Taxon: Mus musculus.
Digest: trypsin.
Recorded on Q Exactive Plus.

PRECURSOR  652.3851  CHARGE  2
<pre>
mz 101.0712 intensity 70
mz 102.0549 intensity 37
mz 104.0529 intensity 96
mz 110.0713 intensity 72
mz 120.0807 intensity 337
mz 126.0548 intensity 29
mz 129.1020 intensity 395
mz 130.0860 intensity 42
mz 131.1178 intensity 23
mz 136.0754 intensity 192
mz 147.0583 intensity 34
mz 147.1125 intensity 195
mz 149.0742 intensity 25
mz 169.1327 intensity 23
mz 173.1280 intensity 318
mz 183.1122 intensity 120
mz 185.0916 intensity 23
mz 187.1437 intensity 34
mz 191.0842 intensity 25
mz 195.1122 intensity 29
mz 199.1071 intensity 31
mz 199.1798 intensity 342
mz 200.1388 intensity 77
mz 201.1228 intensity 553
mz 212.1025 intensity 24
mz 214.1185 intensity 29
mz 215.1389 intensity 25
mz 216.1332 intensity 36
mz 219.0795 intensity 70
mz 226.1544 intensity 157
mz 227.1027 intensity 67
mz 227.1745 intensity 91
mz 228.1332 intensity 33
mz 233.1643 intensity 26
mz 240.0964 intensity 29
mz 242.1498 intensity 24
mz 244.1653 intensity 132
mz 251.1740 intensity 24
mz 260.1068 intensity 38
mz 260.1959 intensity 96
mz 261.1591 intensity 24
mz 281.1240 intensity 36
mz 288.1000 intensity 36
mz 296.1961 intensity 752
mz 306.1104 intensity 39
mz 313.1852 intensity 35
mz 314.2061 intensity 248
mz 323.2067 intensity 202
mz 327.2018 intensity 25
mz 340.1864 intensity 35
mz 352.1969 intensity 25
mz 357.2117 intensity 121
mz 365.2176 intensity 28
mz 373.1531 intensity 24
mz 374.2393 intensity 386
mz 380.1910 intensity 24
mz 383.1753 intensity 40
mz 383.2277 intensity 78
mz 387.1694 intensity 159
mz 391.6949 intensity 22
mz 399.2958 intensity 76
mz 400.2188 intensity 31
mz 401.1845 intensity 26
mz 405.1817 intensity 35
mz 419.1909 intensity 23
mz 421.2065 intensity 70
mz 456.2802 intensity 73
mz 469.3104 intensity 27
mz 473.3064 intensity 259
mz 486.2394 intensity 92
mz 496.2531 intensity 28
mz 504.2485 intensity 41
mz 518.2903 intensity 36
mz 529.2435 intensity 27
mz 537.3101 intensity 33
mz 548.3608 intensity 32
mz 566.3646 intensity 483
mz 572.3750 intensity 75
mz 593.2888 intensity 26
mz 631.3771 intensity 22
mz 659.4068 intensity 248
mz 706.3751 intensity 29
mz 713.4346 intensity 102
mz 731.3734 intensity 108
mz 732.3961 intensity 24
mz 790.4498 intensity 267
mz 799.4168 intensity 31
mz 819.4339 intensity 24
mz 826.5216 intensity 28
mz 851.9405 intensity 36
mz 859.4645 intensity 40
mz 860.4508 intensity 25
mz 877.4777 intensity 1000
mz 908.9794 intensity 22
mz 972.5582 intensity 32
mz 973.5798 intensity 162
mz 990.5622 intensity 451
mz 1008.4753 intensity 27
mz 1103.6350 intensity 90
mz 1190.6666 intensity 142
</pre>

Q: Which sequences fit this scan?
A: ISIISMSVVNLK (99%)

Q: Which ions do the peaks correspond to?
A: {"104.05": "imm M", "129.10": "y1-H2O", "130.09": "y1-NH3", "147.11": "y1", "173.13": "a2", "183.11": "b2-H2O", "191.08": "int. SM-CO", "199.18": "int. II-CO", "200.14": "int. NL-CO", "201.12": "b2", "214.12": "int. VN", "219.08": "int. SM", "227.17": "int. II", "228.13": "int. NL", "260.20": "y2", "288.10": "int. SMS-H2O", "296.20": "b3-H2O", "306.11": "int. SMS", "313.19": "int. VVN", "314.21": "b3", "327.20": "int. VNL", "357.21": "y3-NH3", "374.24": "y3", "400.22": "int. SVVN", "405.18": "int. SMSV", "456.28": "y4-NH3", "473.31": "y4", "572.38": "y5", "659.41": "y6", "732.40": "b7", "790.45": "y7", "859.46": "y8-H2O", "860.45": "y8-NH3", "877.48": "y8", "972.56": "y9-H2O", "990.56": "y9"}